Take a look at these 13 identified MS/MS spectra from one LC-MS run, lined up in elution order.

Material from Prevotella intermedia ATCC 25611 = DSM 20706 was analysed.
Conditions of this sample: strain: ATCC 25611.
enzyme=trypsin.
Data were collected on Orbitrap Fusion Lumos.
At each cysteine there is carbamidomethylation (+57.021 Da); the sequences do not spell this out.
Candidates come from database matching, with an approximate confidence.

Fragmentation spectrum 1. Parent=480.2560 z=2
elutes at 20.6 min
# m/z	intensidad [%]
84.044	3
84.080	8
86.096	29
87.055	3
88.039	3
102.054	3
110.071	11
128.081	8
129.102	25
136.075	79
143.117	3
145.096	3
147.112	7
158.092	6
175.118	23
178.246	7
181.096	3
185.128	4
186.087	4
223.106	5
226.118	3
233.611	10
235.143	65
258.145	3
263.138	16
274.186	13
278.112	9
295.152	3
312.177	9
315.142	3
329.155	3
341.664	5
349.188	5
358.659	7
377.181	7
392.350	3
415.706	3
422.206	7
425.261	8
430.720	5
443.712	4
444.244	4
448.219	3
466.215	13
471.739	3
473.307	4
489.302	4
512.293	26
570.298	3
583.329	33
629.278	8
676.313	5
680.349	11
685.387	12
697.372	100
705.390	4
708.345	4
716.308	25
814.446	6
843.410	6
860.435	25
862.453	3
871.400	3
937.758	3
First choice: VYNASIHR
Confidence: 0.99
Precursor error: -1.1 ppm | Observed mass: 958.497 Da | Order not fixed by the main ion series: none
Interpreted peaks:
imm. L/I 86.096
imm. N 87.055
imm. H 110.071
imm. Y 136.075
y1-NH3 158.092
y1 175.118
internal-NA 186.087
a2 235.143
b2 263.138
internal-YN 278.112
y2-NH3 295.152
y2 312.177
y6++ 349.188
b3 377.181
y7-NH3++ 422.206
y3 425.261
y7++ 430.720
b4 448.219
prec-NH3++ 471.739
y4 512.293
y5 583.329
y6-NH3 680.349
y6 697.372
y7-NH3 843.410
y7 860.435

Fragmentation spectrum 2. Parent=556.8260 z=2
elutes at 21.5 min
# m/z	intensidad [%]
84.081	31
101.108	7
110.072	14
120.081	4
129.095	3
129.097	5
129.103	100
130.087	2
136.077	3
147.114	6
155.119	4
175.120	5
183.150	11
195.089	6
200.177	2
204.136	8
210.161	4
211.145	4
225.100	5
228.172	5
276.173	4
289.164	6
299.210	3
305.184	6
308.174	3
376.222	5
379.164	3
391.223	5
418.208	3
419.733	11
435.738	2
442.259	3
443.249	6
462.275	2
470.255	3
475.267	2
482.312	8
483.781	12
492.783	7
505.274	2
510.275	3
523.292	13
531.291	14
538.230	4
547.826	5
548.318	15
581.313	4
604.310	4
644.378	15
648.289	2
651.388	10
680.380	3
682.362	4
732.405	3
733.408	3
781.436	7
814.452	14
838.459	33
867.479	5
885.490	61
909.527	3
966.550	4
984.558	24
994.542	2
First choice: KVAYKFATGK
Confidence: 0.99
Precursor error: -1.4 ppm | Observed mass: 1111.637 Da | Order not fixed by the main ion series: none
Interpreted peaks:
imm. K-NH3 84.081
a1 101.108
imm. F 120.081
y1-H2O 129.103
y1-NH3 130.087
imm. Y 136.077
y1 147.114
a2 200.177
y2 204.136
b2-H2O 210.161
b2-NH3 211.145
b2 228.172
b3 299.210
y3 305.184
y4 376.222
y8++ 443.249
b4 462.275
b9-NH3++ 475.267
b9++ 483.781
y9++ 492.783
internal-AYKF 510.275
y5 523.292
prec-H2O++ 547.826
prec-NH3++ 548.318
y6 651.388
y7 814.452
y8-H2O 867.479
y8 885.490
b8 909.527
b9 966.550
y9 984.558
Apparently also in the isolation window: FKGHIIENR (2+), giving y1 175.120, b2 276.173, y2 289.164, y3 418.208, b4 470.255, y4 531.291, y5 644.378, y6 781.436, y7 838.459

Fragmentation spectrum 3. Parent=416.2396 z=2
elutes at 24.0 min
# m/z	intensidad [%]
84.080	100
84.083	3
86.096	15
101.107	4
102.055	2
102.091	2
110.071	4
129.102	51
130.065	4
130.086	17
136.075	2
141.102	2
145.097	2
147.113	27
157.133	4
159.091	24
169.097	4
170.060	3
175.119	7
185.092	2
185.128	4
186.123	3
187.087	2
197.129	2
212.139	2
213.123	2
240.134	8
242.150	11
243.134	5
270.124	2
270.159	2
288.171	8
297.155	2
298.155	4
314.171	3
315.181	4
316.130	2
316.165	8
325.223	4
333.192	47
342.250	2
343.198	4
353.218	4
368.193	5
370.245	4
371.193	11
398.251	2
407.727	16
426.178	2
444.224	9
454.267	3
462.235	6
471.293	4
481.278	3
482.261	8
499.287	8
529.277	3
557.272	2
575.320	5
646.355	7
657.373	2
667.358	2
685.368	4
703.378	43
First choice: KGALEWK
Confidence: 0.99
Precursor error: -0.5 ppm | Observed mass: 830.465 Da | Order not fixed by the main ion series: none
Interpreted peaks:
imm. K-NH3 84.080
imm. L/I 86.096
a1 101.107
imm. E 102.055
y1-H2O 129.102
y1-NH3 130.086
y1 147.113
internal-AL-CO 157.133
imm. W 159.091
b2-NH3 169.097
internal-AL 185.128
b2 186.123
b3-NH3 240.134
internal-GAL 242.150
internal-LE 243.134
internal-ALE 314.171
y2-H2O 315.181
internal-EW 316.130
y2-NH3 316.165
y2 333.192
a4 342.250
b4-NH3 353.218
b4 370.245
internal-GALE 371.193
prec-NH3++ 407.727
y3-H2O 444.224
y3 462.235
a5 471.293
b5-H2O 481.278
b5-NH3 482.261
b5 499.287
y4 575.320
y5 646.355
a6 657.373
b6-H2O 667.358
b6 685.368
y6 703.378

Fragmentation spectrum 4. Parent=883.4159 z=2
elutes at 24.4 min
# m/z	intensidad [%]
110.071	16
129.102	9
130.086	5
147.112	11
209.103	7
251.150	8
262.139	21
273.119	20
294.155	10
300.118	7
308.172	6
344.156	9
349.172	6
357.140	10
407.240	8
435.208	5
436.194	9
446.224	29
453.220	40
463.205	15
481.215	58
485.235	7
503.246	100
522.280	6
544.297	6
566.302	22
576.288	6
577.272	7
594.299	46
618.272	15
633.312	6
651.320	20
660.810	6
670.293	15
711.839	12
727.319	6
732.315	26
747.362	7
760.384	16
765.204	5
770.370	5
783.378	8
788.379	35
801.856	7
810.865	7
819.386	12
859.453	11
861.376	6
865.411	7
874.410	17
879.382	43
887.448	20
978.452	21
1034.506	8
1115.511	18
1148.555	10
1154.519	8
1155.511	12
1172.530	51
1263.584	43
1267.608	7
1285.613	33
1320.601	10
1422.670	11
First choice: TGNAHLGHVFNDGPSDK
Confidence: 0.99
Precursor error: -0.4 ppm | Observed mass: 1764.817 Da | Order not fixed by the main ion series: T1-N3
Interpreted peaks:
imm. H 110.071
y1-H2O 129.102
y1-NH3 130.086
y1 147.112
internal-AH 209.103
internal-HL 251.150
y2 262.139
b3 273.119
internal-GHV 294.155
internal-PSD 300.118
internal-HLG 308.172
b4 344.156
y3 349.172
internal-DGPS 357.140
internal-LGHV 407.240
y4 446.224
a5 453.220
b5-H2O 463.205
b5 481.215
y5-H2O 485.235
y5 503.246
a6 566.302
b6-H2O 576.288
b6-NH3 577.272
b6 594.299
y6 618.272
b7-H2O 633.312
b7 651.320
b13++ 660.810
y13++ 711.839
y7 732.315
y14++ 747.362
a8 760.384
b8-H2O 770.370
b8 788.379
b16-NH3++ 801.856
a9 859.453
y8-H2O 861.376
prec-H2O++ 874.410
y8 879.382
b9 887.448
y9 978.452
b10 1034.506
y10 1115.511
b11 1148.555
y11-H2O 1154.519
y11-NH3 1155.511
y11 1172.530
b12 1263.584
y12-H2O 1267.608
y12 1285.613
b13 1320.601
y13 1422.670

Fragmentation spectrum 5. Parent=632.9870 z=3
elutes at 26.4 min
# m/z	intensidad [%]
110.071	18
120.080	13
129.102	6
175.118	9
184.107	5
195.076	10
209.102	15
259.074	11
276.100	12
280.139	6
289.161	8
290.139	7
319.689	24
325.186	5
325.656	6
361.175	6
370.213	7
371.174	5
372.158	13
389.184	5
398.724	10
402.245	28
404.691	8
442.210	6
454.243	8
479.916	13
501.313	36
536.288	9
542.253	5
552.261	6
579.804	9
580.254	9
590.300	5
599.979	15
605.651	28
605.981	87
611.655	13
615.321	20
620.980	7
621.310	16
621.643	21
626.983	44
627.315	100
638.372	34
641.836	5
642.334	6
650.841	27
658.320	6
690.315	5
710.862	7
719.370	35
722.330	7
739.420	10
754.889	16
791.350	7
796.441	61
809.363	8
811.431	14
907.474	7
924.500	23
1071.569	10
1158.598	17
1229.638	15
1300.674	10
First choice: QM(ox)LAHAASFQGTHVINR
Confidence: 0.99
Precursor error: -1.7 ppm | Observed mass: 1895.939 Da | Order not fixed by the main ion series: none
Interpreted peaks:
imm. H 110.071
imm. F 120.080
y1 175.118
internal-AH 209.102
b2-NH3 259.074
b2 276.100
internal-AHA 280.139
y2 289.161
b5-H2O++ 290.139
y5++ 319.689
b3-CH4SO 325.186
b6-H2O++ 325.656
b7-H2O++ 361.175
y6++ 370.213
b3-H2O 371.174
b3-NH3 372.158
b3 389.184
y7++ 398.724
y3 402.245
b8-H2O++ 404.691
b4-H2O 442.210
y8-NH3++ 454.243
y4 501.313
y9++ 536.288
b10-H2O++ 542.253
y10++ 579.804
b5-NH3 580.254
y16+++ 590.300
prec-CH4SO+++ 611.655
y11++ 615.321
prec-H2O+++ 626.983
prec-NH3+++ 627.315
y5 638.372
y12-H2O++ 641.836
y12-NH3++ 642.334
y12++ 650.841
b13-NH3++ 690.315
y13-NH3++ 710.862
y13++ 719.370
b7-NH3 722.330
y6 739.420
y14++ 754.889
y7 796.441
b8-NH3 809.363
y15++ 811.431
y8-NH3 907.474
y8 924.500
y9 1071.569
y10 1158.598
y11 1229.638
y12 1300.674

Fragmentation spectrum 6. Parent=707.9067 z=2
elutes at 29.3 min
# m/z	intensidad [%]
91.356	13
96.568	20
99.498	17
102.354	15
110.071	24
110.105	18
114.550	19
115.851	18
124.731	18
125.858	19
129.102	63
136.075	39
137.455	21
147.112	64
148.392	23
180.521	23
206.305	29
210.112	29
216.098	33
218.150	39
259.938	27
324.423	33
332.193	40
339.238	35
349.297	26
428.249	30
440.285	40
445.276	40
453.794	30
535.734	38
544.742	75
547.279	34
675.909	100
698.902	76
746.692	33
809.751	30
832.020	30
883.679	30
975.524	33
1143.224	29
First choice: KPLTIM(ox)GGGVLNAK
Confidence: 0.90
Precursor error: -1.8 ppm | Observed mass: 1413.799 Da | Order not fixed by the main ion series: K1-L3, I5-V10
Interpreted peaks:
y1-H2O 129.102
y1 147.112
y2 218.150
y3 332.193
b3 339.238
y4-NH3 428.249
b4 440.285
y4 445.276
prec-CH4SO++ 675.909
prec-H2O++ 698.902
y10 975.524

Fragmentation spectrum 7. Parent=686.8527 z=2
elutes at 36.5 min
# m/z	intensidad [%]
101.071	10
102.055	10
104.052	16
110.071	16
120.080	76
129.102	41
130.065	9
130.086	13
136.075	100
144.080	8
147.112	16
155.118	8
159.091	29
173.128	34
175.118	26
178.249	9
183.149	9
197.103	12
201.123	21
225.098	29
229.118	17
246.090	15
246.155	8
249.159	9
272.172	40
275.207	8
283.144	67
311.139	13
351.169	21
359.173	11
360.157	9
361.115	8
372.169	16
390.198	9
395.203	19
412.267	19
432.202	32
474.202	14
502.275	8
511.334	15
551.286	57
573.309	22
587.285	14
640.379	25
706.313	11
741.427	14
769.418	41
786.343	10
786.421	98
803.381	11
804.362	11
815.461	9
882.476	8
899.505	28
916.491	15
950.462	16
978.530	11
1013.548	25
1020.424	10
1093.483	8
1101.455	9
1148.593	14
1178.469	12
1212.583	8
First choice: LDMNLVNAQQAR
Confidence: 0.99
Precursor error: -1.5 ppm | Observed mass: 1371.691 Da | Order not fixed by the main ion series: L1-D2, V6-N7
Interpreted peaks:
imm. Q 101.071
imm. M 104.052
y1 175.118
a2 201.123
b2 229.118
y2 246.155
internal-MNL 359.173
b3 360.157
internal-DMN 361.115
b4 474.202
y4 502.275
y5 573.309
b5 587.285
y7 786.421
y8-NH3 882.476
y8 899.505
y9 1013.548

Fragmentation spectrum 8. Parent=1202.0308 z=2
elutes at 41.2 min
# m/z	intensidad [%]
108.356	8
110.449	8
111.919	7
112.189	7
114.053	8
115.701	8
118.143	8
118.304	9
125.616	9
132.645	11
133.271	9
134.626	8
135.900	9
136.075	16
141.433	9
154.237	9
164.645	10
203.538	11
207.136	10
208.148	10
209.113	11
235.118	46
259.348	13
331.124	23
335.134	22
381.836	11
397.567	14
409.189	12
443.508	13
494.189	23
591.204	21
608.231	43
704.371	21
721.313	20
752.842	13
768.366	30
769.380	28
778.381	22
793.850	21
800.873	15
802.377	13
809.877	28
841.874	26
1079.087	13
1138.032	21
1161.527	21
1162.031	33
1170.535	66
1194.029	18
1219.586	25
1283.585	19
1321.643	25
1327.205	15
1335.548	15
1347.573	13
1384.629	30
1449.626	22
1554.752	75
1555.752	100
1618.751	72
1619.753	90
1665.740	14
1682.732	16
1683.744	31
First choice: DSAGYNIPHTGETLDM(ox)IYSM(ox)R
Confidence: 0.90
Precursor error: -2.0 ppm | Observed mass: 2402.047 Da | Order not fixed by the main ion series: D1-G4, P8-T10, G11-E12, T13-Y18, S19-R21
Interpreted peaks:
imm. Y 136.075
b4 331.124
y3 409.189
b5 494.189
b6-NH3 591.204
b6 608.231
b7 721.313
y6-CH4SO 768.366
y14-CH4SO++ 809.877
y14++ 841.874
y9 1161.527
y11-CH4SO 1283.585
y11 1347.573
y14-CH4SO 1618.751
y14-CH4SO iso1 1619.753
y14-NH3 1665.740
y14 1682.732
y14 iso1 1683.744

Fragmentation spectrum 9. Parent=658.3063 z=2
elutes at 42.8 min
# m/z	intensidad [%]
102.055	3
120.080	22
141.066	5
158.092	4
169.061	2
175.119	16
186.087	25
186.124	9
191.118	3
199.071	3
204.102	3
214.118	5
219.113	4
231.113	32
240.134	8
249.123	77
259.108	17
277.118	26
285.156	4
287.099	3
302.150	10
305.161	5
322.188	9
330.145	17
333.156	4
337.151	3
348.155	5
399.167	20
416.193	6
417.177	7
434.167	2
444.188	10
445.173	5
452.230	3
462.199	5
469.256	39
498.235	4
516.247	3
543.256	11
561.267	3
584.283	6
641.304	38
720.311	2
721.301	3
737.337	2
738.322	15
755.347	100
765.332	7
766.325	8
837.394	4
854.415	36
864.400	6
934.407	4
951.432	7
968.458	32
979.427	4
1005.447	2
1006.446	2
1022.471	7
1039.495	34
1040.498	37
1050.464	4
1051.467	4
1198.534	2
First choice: EFANVNGDFFR
Confidence: 0.99
Precursor error: -1.0 ppm | Observed mass: 1314.598 Da | Order not fixed by the main ion series: E1-F2
Interpreted peaks:
a1 102.055
imm. F 120.080
y1-NH3 158.092
y1 175.119
internal-AN 186.087
internal-NV-CO 186.124
internal-FA-CO 191.118
internal-NV 214.118
internal-FA 219.113
a2 249.123
b2-H2O 259.108
b2 277.118
internal-ANV 285.156
internal-NGD 287.099
y2-NH3 305.161
y2 322.188
b3-H2O 330.145
internal-FAN 333.156
b3 348.155
internal-NGDF 434.167
b4-H2O 444.188
b4-NH3 445.173
y3-NH3 452.230
b4 462.199
y3 469.256
b5-H2O 543.256
b5 561.267
y4 584.283
y5 641.304
y6-H2O 737.337
y6-NH3 738.322
y6 755.347
y7-NH3 837.394
y7 854.415
y8-NH3 951.432
y8 968.458
y9-NH3 1022.471
y9 1039.495
y9 iso1 1040.498

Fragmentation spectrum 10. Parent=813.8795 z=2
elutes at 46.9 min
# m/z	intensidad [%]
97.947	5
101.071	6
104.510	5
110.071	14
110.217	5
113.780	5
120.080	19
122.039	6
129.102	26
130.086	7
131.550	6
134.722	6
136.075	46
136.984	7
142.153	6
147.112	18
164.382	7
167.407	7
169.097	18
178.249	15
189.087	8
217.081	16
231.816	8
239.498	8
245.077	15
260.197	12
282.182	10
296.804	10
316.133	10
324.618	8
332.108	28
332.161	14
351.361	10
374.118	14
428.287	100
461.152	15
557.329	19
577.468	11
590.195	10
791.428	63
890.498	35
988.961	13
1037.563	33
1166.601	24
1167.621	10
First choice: TDDEEFVSFEPALK
Confidence: 0.99
Precursor error: -1.0 ppm | Observed mass: 1625.744 Da | Order not fixed by the main ion series: T1-D2, S8-F9, P11-A12
Interpreted peaks:
imm. F 120.080
y1-H2O 129.102
y1-NH3 130.086
y1 147.112
internal-PA 169.097
a2 189.087
b2 217.081
internal-DE 245.077
y2 260.197
internal-PAL 282.182
b3 332.108
internal-DEE 374.118
y4 428.287
b4 461.152
y5 557.329
b5 590.195
y7 791.428
y8 890.498
y9 1037.563
y10 1166.601

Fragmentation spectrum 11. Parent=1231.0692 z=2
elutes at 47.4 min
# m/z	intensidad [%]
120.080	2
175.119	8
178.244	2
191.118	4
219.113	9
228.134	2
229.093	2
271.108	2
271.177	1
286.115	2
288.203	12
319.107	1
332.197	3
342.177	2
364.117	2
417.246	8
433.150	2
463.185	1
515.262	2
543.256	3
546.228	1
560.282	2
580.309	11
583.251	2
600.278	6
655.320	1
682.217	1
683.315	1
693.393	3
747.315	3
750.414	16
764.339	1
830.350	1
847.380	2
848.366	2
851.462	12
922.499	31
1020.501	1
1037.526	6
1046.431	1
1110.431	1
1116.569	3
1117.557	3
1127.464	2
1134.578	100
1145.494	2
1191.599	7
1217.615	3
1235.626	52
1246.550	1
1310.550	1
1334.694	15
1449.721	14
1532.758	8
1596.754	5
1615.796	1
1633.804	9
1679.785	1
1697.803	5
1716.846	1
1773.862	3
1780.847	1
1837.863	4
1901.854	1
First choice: AFLNNGM(ox)TM(ox)DVTPDATGLYELR
Confidence: 0.99
Precursor error: -2.5 ppm | Observed mass: 2460.124 Da | Order not fixed by the main ion series: A1-F2, G6-M7
Interpreted peaks:
imm. F 120.080
y1 175.119
a2 191.118
b2 219.113
internal-LN 228.134
internal-NN 229.093
y2-NH3 271.177
internal-NNG 286.115
y2 288.203
internal-NGM(ox) 319.107
b3 332.197
internal-LNN 342.177
internal-TM(ox)D 364.117
y3 417.246
internal-NNGM(ox) 433.150
internal-TM(ox)DV 463.185
b5-NH3 543.256
b5 560.282
y4 580.309
b6-NH3 600.278
y5 693.393
b7-NH3 747.315
y6 750.414
b7 764.339
b8-H2O 847.380
b8-NH3 848.366
y7 851.462
y8 922.499
y9-NH3 1020.501
y9 1037.526
b10-NH3 1110.431
y10-H2O 1116.569
y10-NH3 1117.557
y10 1134.578
y11-H2O 1217.615
y11 1235.626
b12-NH3 1310.550
y12 1334.694
y13 1449.721
y14-CH4SO 1532.758
y14 1596.754
y15-CH4SO 1633.804
y15-H2O 1679.785
y15 1697.803
y16-CH4SO 1780.847
y17-CH4SO 1837.863
y17 1901.854

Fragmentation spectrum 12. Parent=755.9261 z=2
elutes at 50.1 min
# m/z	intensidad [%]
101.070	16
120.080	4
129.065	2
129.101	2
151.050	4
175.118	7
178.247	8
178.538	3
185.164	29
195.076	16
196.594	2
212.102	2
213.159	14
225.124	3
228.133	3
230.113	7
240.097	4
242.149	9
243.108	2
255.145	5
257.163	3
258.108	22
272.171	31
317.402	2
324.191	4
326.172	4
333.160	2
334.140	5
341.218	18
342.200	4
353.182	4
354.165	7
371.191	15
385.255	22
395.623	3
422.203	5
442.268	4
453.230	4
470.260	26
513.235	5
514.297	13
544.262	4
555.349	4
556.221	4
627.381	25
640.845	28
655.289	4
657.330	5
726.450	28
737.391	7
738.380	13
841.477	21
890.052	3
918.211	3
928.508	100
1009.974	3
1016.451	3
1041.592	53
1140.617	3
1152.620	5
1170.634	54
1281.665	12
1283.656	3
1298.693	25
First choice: VLQEISDVLEIPR
Confidence: 0.99
Precursor error: -1.7 ppm | Observed mass: 1509.838 Da | Order not fixed by the main ion series: V1-L2
Interpreted peaks:
imm. Q 101.070
y1 175.118
a2 185.164
b2 213.159
internal-QE-CO 230.113
internal-QE-H2O 240.097
internal-LQ 242.149
y2-NH3 255.145
internal-QE 258.108
y2 272.171
b3-NH3 324.191
b3 341.218
internal-VLE 342.200
internal-LQE-H2O 353.182
internal-LQE 371.191
y3 385.255
a4 442.268
b4-NH3 453.230
b4 470.260
y4 514.297
y5 627.381
y11-H2O++ 640.845
y6 726.450
y7 841.477
y8 928.508
y9 1041.592
y10-H2O 1152.620
y10 1170.634
y11-NH3 1281.665
y11 1298.693

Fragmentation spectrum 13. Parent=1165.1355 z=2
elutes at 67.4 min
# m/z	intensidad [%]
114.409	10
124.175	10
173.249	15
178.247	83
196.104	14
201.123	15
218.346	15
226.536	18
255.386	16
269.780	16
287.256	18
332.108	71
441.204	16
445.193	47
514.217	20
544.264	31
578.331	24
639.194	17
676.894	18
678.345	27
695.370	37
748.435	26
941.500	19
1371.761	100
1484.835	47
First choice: SEDIVTSILPELNAVAVFAVNK
Confidence: 0.90
Precursor error: -0.5 ppm | Observed mass: 2328.256 Da | Order not fixed by the main ion series: S1-D3, T6-I8, P10-V15, A16-V17, F18-K22
Interpreted peaks:
internal-VT 201.123
b3 332.108
b4 445.193
b5 544.264
y5 578.331
y7 748.435
y13 1371.761
y14 1484.835